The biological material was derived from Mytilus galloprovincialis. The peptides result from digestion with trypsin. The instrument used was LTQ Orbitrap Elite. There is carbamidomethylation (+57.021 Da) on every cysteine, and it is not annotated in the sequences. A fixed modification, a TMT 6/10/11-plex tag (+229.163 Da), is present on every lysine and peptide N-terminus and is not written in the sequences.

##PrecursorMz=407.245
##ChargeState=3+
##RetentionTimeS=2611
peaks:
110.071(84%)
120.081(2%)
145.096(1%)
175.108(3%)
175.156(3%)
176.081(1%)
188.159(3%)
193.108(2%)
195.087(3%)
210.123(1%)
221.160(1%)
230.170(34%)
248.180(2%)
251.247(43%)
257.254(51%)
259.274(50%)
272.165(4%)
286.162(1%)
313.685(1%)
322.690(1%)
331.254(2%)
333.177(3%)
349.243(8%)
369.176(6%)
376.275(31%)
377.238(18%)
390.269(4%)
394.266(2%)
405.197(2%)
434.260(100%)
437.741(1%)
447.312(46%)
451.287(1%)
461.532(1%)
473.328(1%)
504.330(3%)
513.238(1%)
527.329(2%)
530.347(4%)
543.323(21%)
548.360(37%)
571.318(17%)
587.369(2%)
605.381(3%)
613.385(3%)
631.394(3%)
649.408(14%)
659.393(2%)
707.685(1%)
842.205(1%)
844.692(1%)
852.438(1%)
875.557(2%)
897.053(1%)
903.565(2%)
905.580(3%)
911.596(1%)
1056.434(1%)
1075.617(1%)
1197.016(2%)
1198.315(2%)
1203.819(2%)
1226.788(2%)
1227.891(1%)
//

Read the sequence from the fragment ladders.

Precursor: m/z 407.245; charge: 3+; neutral mass: 1218.713 Da.

From the C-terminus, the y series, with water plus one proton (19.018) as its origin:
y1 376.275: +357.257 = K(+229.16)
y2 447.312: +71.037 = A
y3 548.360: +101.048 = T
y4 649.408: +101.048 = T
Delta mass, final y ion to intact peptide (MH+): 570.31 = residues left unassigned

Take a proton (1.007) as the start and read the b series from the N-terminus:
b1 377.238: +376.231 = F with the terminal +229.16
b2 434.260: +57.022 = G
b3 571.318: +137.058 = H

The matching peptide is FGHTTAK; 1218.713 Da is its calculated mass.

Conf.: 0.99
Fragment annotation: 110.07 (imm H) | 120.08 (imm F) | 195.09 (internal-GH) | 230.17 (cleaved tag) | 286.16 (b3++) | 349.24 (a1) | 376.28 (y1) | 377.24 (b1) | 434.26 (b2) | 447.31 (y2) | 530.35 (y3-H2O) | 543.32 (a3) | 548.36 (y3) | 571.32 (b3) | 631.39 (y4-H2O) | 649.41 (y4)